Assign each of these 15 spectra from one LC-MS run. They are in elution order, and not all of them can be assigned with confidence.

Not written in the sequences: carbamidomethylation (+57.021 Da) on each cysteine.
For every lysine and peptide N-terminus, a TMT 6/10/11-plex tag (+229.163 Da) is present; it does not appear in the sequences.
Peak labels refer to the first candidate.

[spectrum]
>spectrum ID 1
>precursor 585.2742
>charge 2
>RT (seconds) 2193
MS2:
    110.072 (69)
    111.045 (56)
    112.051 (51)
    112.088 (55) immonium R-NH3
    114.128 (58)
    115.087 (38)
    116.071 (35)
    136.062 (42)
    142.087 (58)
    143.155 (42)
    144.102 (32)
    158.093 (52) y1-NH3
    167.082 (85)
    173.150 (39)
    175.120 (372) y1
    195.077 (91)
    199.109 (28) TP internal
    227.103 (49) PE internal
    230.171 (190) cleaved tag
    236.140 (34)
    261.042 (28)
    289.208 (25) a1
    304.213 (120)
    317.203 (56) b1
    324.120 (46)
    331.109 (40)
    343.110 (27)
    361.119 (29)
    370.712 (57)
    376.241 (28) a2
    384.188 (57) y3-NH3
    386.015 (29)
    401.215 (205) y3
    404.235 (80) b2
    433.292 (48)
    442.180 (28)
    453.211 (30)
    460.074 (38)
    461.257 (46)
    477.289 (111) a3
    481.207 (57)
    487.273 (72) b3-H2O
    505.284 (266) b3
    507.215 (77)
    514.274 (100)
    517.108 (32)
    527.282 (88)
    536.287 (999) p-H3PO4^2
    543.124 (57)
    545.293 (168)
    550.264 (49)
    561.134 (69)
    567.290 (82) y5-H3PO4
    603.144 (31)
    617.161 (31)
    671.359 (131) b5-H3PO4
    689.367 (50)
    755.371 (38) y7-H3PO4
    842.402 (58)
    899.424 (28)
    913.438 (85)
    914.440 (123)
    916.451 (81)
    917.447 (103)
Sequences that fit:
* SSTPS[Phospho]PER, probable
PTMs: phosphorylation on S5
Molecular formula: C42[13C]4H78N12[15N]O20P
Error: +0.9 ppm
Bonds covered: 5 of 7
Organism: Mus musculus
Order taken from the database: P4-S5, P6-E7

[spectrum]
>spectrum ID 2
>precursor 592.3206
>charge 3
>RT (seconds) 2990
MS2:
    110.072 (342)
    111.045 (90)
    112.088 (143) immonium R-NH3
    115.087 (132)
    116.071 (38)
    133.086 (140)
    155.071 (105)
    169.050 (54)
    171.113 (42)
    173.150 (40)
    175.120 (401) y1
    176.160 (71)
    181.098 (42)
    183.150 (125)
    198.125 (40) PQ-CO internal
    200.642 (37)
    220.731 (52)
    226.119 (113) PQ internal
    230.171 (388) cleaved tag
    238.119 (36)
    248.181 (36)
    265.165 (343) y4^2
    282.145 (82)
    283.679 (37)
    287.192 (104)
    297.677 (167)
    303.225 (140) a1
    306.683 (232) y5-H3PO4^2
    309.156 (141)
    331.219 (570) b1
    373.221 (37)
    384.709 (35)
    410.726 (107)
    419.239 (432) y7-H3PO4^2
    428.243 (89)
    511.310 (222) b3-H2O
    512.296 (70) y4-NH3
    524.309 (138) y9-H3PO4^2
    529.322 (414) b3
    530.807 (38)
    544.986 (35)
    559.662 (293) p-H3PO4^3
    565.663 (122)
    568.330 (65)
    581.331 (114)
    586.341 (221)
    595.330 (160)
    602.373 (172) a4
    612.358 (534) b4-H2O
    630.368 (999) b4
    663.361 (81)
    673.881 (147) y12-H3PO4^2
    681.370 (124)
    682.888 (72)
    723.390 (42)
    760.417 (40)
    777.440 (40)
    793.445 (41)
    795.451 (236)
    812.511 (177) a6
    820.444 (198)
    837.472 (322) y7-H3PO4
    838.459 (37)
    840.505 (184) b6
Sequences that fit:
* TPTTPLPQT[Phospho]PTRR, probable
PTMs: phosphorylation on T9
Molecular formula: C71[13C]4H129N21[15N]O25P
Error: +3.3 ppm
Bonds covered: 6 of 12
Organism: Mus musculus
Order taken from the database: P2-T3, P5-L6, P7-T9, P10-R12

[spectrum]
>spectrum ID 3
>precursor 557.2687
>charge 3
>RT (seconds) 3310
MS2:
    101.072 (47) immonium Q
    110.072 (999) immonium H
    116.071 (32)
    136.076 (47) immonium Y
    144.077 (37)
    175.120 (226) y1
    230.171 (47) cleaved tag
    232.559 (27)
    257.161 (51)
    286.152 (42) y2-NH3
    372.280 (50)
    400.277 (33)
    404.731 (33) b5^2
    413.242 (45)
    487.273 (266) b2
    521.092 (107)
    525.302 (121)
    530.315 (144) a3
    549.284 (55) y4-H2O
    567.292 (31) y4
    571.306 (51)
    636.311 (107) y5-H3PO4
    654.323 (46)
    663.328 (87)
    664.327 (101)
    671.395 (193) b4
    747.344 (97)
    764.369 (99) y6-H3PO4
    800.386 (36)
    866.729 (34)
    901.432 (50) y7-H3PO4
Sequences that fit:
* EQALHQS[Phospho]TYQR, probable
* EQALHQST[Phospho]YQR, outside chance
PTMs: phosphorylation on S7
Molecular formula: C65[13C]4H110N20[15N]O25P
Error: +1.1 ppm
Bonds covered: 5 of 10
Organism: Mus musculus
Order taken from the database: E1-Q2, A3-L4, Q6-S7, T8-Q10

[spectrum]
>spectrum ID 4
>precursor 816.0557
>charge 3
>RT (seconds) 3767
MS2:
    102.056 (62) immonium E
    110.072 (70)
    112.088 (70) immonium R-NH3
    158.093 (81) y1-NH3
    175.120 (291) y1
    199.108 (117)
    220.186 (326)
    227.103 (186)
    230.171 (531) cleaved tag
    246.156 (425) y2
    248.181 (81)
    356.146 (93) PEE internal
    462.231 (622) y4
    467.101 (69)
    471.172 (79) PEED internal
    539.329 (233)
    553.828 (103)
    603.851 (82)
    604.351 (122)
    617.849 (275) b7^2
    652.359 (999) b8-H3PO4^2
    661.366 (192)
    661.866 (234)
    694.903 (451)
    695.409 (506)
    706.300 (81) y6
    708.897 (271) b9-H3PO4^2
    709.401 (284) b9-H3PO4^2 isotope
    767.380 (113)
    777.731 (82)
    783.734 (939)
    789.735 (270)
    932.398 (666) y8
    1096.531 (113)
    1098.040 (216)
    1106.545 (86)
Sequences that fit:
* LKASSCES[Phospho]IPEEDSEAR, probable
PTMs: phosphorylation on S8
Molecular formula: C92[13C]8H167N24[15N]2O40PS
Error: -1.9 ppm
Bonds covered: 6 of 16
Organism: Mus musculus
Order taken from the database: L1-E7, S8-I9, P10-E11, E12-D13, S14-E15

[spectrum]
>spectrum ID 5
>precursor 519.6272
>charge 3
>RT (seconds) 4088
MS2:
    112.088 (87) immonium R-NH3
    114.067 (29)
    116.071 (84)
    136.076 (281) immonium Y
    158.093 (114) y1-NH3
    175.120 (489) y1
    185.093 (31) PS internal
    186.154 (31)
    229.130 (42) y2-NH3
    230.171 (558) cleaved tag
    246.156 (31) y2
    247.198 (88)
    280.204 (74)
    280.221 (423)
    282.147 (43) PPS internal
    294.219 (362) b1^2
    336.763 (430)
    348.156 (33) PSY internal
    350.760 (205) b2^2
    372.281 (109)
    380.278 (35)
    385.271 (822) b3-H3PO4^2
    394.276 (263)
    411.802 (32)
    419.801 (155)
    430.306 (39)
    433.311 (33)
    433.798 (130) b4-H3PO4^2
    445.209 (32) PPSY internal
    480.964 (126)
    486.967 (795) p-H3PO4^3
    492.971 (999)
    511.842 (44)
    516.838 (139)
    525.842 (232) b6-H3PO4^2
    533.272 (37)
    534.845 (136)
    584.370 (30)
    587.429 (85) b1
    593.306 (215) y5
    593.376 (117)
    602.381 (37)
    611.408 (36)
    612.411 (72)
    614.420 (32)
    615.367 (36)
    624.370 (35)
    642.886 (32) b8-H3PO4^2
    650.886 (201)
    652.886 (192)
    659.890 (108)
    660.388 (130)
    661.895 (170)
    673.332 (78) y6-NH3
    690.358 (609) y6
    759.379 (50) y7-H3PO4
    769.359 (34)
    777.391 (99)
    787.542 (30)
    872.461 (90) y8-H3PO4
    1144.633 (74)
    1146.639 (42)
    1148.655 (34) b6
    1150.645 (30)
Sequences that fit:
* KIS[Phospho]PPSYAR, secure
PTMs: phosphorylation on S3
Molecular formula: C62[13C]8H116N15[15N]2O20P
Error: +4.4 ppm
Bonds covered: 7 of 8
Organism: Mus musculus
Order taken from the database: P5-S6

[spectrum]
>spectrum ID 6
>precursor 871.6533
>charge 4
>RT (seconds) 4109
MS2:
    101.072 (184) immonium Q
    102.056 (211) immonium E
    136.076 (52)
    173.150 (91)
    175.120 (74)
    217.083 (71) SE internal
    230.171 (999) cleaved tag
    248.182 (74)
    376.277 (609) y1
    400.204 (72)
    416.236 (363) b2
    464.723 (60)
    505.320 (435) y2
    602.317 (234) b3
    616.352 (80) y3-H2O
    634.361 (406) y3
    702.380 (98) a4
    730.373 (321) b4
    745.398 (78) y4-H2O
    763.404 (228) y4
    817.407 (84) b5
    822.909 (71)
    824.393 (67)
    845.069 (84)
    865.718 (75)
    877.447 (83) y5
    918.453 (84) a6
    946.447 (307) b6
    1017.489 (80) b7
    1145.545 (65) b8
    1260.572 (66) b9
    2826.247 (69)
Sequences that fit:
* GEWQSEAQDTM[Oxidation]KTGSS[Phospho]TNNNEEEK, outside chance
* GEWQSEAQDTM[Oxidation]KTGS[Phospho]STNNNEEEK, outside chance
* GEWQSEAQDTM[Oxidation]KT[Phospho]GSSTNNNEEEK, outside chance
* GEWQSEAQDTM[Oxidation]KTGSST[Phospho]NNNEEEK, outside chance
Organism: Mus musculus

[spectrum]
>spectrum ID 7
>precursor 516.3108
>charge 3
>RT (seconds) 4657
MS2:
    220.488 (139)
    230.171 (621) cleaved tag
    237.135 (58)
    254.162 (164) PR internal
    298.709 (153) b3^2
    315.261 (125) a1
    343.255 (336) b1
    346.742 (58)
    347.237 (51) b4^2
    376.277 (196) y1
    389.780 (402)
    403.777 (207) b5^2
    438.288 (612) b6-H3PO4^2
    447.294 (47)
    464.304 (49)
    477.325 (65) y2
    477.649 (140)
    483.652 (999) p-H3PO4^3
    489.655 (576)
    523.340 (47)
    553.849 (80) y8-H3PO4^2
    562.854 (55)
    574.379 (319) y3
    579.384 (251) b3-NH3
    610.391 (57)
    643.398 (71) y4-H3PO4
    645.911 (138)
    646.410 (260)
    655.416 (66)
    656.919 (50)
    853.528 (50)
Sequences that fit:
* IPRPLS[Phospho]PTK, uncertain
* LPRPLS[Phospho]PTK, uncertain

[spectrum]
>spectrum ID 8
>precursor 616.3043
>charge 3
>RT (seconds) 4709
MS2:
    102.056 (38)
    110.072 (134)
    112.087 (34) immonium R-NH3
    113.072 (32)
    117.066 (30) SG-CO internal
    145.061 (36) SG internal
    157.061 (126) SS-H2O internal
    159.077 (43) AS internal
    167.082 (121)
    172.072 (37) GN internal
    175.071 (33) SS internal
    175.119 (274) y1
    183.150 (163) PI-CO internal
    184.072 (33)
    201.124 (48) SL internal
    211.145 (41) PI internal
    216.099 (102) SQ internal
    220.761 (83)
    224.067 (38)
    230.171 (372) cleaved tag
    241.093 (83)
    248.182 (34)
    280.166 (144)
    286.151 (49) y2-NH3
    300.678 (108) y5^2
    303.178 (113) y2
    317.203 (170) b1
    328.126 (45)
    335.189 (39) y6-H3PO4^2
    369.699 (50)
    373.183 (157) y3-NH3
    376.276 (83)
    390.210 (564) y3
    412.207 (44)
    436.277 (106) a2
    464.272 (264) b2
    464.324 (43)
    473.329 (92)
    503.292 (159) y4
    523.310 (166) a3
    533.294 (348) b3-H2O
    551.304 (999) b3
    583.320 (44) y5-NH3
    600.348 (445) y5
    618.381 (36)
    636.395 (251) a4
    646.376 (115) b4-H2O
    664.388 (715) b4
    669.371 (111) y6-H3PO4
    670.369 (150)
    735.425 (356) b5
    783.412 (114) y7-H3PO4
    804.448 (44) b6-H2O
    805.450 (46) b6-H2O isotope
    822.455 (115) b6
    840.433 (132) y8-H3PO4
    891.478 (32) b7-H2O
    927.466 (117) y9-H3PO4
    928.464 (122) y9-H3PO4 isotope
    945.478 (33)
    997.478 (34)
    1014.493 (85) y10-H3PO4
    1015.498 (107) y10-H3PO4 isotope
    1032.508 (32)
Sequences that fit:
* SFSLASSGNS[Phospho]PISQR, secure
PTMs: phosphorylation on S10
Molecular formula: C72[13C]4H125N21[15N]O29P
Error: +4.6 ppm
Bonds covered: 11 of 14
Organism: Mus musculus
Order taken from the database: S7-S10

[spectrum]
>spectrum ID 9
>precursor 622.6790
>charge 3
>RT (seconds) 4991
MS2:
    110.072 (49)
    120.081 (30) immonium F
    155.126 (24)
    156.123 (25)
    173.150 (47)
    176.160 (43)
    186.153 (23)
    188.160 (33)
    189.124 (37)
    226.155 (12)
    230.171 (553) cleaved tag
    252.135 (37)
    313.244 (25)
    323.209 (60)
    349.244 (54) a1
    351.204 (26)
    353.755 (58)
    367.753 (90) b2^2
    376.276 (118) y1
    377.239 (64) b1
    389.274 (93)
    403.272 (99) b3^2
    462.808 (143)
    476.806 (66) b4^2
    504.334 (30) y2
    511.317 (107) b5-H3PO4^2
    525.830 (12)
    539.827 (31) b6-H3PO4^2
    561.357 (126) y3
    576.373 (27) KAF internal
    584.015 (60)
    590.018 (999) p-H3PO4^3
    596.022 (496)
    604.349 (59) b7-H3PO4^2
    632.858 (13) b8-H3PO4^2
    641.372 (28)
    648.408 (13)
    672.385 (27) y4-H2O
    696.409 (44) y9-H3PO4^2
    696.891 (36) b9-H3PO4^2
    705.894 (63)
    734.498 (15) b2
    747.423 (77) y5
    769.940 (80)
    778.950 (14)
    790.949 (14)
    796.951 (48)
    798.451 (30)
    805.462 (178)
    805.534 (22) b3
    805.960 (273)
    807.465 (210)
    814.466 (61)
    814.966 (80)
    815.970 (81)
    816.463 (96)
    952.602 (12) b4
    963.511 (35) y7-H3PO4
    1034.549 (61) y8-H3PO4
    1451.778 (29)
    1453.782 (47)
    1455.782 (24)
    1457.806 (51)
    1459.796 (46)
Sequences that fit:
* FKAFS[Phospho]GEGQK, secure
PTMs: phosphorylation on S5
Molecular formula: C74[13C]12H136N16[15N]3O24P
Error: +5.1 ppm
Bonds covered: 8 of 9
Organism: Mus musculus
Order taken from the database: G6-E7

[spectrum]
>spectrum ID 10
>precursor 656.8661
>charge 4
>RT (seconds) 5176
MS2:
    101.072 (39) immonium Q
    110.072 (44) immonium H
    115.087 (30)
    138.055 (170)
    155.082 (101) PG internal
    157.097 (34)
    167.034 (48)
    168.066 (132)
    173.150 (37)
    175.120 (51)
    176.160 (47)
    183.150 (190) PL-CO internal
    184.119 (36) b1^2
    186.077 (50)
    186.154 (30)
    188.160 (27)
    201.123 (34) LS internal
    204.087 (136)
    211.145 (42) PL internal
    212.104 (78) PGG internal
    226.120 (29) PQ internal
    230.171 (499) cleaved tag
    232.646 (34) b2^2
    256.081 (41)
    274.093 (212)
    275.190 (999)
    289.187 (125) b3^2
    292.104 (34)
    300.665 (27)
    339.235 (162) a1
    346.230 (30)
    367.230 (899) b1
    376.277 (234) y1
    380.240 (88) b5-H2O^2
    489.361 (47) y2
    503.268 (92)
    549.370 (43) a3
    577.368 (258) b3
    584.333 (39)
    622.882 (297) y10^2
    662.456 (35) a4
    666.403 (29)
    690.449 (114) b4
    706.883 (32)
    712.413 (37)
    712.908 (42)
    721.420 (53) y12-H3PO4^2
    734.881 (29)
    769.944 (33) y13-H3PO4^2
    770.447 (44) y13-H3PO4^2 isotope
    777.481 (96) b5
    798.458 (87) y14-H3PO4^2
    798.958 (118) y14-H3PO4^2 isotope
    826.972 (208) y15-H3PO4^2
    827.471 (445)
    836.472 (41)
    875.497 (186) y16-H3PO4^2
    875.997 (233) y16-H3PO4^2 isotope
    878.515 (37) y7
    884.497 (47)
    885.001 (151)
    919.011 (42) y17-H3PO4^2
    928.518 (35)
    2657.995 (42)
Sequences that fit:
* HPLLSPGGPQS[Phospho]PLRGSTGSLK, secure
PTMs: phosphorylation on S11
Molecular formula: C107[13C]8H193N30[15N]2O35P
Error: +3.8 ppm
Bonds covered: 9 of 20
Organism: Mus musculus
Order taken from the database: P6-S11, P12-R14, G15-S19

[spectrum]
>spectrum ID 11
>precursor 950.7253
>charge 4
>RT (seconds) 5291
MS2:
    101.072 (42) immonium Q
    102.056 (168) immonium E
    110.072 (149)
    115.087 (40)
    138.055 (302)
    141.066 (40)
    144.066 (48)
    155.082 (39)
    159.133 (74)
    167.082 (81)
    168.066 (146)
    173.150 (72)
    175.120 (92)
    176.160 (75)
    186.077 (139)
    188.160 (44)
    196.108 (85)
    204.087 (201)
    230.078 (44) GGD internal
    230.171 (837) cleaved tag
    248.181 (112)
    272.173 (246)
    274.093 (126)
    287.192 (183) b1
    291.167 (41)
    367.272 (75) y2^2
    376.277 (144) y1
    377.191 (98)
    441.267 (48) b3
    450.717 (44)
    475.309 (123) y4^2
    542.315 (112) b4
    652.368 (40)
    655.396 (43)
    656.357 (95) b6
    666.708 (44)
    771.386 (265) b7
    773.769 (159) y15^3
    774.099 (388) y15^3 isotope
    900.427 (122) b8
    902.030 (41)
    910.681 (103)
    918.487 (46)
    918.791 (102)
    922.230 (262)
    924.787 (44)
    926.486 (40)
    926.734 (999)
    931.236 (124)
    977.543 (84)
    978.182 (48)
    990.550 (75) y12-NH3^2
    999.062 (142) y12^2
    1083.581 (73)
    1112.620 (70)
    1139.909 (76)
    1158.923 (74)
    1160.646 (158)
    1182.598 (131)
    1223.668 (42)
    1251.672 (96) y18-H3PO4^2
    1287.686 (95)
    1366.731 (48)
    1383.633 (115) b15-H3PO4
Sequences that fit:
* GPGTGGDEASAAGGS[Phospho]PPQPPRLEYYESEKK, favoured
* GPGTGGDEAS[Phospho]AAGGSPPQPPRLEYYESEKK, outside chance
Organism: Mus musculus

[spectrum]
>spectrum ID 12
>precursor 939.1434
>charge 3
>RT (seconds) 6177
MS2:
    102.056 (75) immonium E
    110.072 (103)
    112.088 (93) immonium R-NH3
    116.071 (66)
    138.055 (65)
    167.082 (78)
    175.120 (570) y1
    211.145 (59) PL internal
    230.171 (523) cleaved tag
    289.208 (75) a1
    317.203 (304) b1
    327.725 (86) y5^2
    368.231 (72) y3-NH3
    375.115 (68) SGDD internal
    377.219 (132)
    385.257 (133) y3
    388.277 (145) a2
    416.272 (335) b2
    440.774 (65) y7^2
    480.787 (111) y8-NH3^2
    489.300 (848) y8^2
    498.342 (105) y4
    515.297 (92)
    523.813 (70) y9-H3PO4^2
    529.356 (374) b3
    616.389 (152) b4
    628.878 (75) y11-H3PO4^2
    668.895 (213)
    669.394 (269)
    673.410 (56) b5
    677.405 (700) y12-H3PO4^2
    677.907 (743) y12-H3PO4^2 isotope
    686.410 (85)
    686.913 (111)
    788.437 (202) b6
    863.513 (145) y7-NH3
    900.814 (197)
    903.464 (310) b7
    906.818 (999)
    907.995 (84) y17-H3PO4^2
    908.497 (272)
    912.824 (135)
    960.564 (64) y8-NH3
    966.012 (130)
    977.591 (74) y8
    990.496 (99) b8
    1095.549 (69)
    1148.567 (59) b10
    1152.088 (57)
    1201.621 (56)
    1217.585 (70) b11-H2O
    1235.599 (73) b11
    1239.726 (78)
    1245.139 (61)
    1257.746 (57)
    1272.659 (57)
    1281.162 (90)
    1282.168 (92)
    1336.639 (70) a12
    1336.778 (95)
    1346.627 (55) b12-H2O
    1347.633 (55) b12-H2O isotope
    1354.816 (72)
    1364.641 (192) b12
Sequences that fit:
* SVLSGDDSTGSEPPLS[Phospho]PPERLPIR, secure
PTMs: phosphorylation on S16
Molecular formula: C115[13C]4H197N31[15N]O44P
Error: +2.8 ppm
Bonds covered: 17 of 23
Organism: Mus musculus
Order taken from the database: T9-G10, P13-S16, P18-E19, P22-I23

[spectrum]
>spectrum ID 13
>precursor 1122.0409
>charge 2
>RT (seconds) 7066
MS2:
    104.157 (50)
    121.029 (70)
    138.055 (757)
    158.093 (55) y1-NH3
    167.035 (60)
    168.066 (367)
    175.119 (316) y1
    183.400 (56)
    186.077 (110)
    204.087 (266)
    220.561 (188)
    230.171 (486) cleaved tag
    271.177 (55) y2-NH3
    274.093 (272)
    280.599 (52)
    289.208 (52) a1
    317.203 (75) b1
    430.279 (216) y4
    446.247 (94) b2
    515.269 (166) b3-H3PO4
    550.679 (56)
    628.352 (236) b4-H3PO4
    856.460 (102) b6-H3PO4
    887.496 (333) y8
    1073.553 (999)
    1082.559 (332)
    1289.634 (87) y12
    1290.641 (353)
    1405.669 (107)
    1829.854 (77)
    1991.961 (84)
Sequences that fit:
* SES[Phospho]LIDASEDSQLEAAIR, probable
PTMs: phosphorylation on S3
Molecular formula: C87[13C]4H153N23[15N]O39P
Error: +4.6 ppm
Bonds covered: 6 of 17
Organism: Mus musculus
Order taken from the database: S3-D6, A7-D10, S11-E14, A15-I17

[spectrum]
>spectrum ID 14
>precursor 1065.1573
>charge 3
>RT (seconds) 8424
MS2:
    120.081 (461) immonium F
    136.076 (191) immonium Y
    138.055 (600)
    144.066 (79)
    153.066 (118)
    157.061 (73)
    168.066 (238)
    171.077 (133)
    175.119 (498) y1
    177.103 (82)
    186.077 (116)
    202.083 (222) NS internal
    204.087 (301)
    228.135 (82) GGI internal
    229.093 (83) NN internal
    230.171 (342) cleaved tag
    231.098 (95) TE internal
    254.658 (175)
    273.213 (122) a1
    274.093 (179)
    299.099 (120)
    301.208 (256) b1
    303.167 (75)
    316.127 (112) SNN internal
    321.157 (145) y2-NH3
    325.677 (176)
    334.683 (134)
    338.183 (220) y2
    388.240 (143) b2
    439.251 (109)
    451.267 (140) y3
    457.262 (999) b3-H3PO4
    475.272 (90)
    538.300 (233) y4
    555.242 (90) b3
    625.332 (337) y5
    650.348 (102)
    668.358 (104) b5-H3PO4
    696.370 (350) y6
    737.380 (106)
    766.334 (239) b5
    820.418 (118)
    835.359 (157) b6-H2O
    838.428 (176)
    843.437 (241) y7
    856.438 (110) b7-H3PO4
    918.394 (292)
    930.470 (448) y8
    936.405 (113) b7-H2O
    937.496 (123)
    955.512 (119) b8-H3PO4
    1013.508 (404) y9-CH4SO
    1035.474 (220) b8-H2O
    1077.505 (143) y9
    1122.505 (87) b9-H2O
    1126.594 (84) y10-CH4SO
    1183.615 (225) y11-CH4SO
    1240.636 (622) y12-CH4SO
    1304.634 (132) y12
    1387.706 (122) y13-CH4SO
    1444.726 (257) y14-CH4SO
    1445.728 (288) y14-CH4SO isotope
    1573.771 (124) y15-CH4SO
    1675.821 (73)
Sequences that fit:
* ASS[Phospho]PNSTVSNNSTEGFGGIM[Oxidation]SFASSLYR, secure
PTMs: phosphorylation on S3 and oxidation on M20
Molecular formula: C129[13C]4H207N35[15N]O51PS
Error: +7.1 ppm
Bonds covered: 14 of 27
Organism: Mus musculus
Order taken from the database: P4-N5, S6-F16, G17-I19

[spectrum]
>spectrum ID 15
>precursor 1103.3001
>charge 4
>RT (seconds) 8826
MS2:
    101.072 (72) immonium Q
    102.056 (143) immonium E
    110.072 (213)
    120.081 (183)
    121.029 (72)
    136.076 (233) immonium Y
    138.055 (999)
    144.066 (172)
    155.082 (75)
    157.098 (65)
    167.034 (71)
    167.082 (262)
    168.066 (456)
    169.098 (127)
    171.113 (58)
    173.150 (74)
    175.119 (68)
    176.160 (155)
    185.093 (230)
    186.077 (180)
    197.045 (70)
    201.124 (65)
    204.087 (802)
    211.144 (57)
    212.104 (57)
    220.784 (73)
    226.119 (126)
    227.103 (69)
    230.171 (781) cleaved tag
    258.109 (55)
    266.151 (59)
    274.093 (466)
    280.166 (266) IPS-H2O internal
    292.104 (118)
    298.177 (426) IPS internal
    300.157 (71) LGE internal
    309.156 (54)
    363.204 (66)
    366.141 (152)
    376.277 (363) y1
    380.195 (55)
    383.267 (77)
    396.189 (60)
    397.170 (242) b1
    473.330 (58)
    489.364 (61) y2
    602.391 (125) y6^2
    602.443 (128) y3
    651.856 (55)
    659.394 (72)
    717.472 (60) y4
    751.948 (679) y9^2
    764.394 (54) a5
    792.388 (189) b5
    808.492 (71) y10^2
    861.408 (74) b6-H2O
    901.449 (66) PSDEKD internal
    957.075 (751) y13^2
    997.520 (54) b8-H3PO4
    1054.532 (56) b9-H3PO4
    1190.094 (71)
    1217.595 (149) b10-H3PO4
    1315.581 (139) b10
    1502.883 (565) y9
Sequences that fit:
* S[Phospho]PQGLSDTGYSSDGIS[Phospho]GSLGEIPSLIPSDEKDLLK, outside chance
* S[Phospho]PQGLSDTGYSS[Phospho]DGISGSLGEIPSLIPSDEKDLLK, outside chance
* S[Phospho]PQGLSDTGYSSDGISGS[Phospho]LGEIPSLIPSDEKDLLK, outside chance
* S[Phospho]PQGLSDTGYS[Phospho]SDGISGSLGEIPSLIPSDEKDLLK, outside chance
Organism: Mus musculus

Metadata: Species sampled: Mus musculus. Sample conditions: method: TMT labelled, phosphopeptide enrichment, LC-MS/MS. The digest was prepared with trypsin. These are HCD spectra.